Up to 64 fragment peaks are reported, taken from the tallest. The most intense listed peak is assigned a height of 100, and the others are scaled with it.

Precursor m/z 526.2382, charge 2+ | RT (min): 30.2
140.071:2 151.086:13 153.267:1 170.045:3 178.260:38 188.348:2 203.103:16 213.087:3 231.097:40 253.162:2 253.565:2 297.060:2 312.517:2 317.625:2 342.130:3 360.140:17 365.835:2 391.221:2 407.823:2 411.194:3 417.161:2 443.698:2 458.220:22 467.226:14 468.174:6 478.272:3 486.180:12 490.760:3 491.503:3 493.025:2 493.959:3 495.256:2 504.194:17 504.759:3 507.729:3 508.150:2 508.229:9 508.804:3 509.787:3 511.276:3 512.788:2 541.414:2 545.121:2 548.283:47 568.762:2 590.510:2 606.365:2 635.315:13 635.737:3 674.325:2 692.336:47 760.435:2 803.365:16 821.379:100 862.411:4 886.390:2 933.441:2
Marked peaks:
548.283 y(4)+
635.315 y(5)+ +S
692.336 y(6)+ +G
821.379 y(7)+ +E
411.194 y(7)++
231.097 b(2)+ +TE
360.140 b(3)+ +E
417.161 b(4)+ +G
504.194 b(5)+ +S
886.390 b(8)+ +PRE
443.698 b(8)++
674.325 y(6)-H2O+
803.365 y(7)-H2O+
213.087 b(2)-H2O+
342.130 b(3)-H2O+
486.180 b(5)-H2O+
203.103 a(2)+
Proposed sequence: TEEGSPREF (99%)
Mods: none; Chemical formula: C44H66N12O18; Monoisotopic mass: 1050.4618 Da; Error: +0.0 ppm; Bonds covered: 5 of 8; From protein: Angiopoietin-related protein 2 (ANGPTL2, Q9UKU9); Protein positions: 30-38; Organism: Homo sapiens; Measured neutral mass: 1050.462 Da; Residues whose order the peaks leave open: T1-E2, P6-E8

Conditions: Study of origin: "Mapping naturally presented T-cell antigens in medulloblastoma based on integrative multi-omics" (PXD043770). Species of origin: Homo sapiens. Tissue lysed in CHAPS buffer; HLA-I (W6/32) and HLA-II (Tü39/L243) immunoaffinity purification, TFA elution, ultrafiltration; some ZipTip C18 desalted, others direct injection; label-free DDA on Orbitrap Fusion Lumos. Experimental condition: material: brain tumor tissue; clinical group: medulloblastoma; extract: HLA class I immunoprecipitation (W6/32). Take into account that no protease digestion was applied to these peptides. Fragmentation: CID; instrument: Orbitrap Fusion Lumos.